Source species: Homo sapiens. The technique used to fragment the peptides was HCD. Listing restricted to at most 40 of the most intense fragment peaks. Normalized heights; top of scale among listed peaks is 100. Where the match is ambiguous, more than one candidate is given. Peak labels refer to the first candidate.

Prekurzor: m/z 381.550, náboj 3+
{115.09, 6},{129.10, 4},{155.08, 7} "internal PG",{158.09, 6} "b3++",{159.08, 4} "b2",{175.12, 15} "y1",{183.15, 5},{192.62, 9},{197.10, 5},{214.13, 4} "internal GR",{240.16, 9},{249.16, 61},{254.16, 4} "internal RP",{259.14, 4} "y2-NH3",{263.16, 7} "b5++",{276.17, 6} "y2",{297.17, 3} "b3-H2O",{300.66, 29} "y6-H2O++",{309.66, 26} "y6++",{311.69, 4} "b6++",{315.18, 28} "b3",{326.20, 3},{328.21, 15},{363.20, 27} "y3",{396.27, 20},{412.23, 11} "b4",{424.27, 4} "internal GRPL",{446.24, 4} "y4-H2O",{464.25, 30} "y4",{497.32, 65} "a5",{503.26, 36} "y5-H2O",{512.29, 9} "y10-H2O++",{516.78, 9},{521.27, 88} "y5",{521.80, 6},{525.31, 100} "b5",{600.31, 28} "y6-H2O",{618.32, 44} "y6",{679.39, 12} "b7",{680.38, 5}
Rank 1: TGRPLPGTSTR
Estimated probability: 0.70
Not ruled out: TGRPIPGTSTR (0.30)
Measured neutral mass: 1141.628 Da